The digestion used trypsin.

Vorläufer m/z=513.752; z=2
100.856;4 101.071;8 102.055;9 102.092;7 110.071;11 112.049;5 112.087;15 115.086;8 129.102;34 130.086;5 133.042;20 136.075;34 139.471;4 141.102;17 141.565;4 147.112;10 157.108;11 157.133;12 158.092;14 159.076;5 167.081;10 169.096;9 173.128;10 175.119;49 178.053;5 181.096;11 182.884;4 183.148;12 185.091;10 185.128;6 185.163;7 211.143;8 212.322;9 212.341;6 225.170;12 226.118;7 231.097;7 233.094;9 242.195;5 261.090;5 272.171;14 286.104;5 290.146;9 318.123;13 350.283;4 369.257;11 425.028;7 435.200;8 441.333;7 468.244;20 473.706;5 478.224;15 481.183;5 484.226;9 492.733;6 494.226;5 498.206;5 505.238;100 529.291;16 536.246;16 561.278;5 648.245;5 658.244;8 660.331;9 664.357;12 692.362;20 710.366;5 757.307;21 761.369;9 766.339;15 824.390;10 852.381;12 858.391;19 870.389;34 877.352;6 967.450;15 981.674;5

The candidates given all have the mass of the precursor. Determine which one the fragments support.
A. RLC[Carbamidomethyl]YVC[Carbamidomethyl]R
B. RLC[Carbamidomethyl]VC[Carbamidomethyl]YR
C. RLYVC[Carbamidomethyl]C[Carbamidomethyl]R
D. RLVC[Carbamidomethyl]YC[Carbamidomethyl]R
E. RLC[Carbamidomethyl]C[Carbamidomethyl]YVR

RLVC[Carbamidomethyl]YC[Carbamidomethyl]R, candidate D. Tally of matched b and y ions: 5 for A, 6 for B, 5 for C, 9 for D and 4 for E.

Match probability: 0.99
Marked peaks: 112.087: immonium R-NH3; 133.042: immonium C(cam); 136.075: immonium Y; 157.108: y1-H2O; 158.092: y1-NH3; 175.119: y1; 242.195: a2; 318.123: y2-NH3; 369.257: b3; 481.183: y3-NH3; 498.206: y3; 505.238: prec-NH3 2+; 529.291: b4; 536.246: int(LVC[Carbamidomethyl]Y); 658.244: y4; 664.357: a5; 692.362: b5; 757.307: y5; 824.390: a6; 852.381: b6; 870.389: y6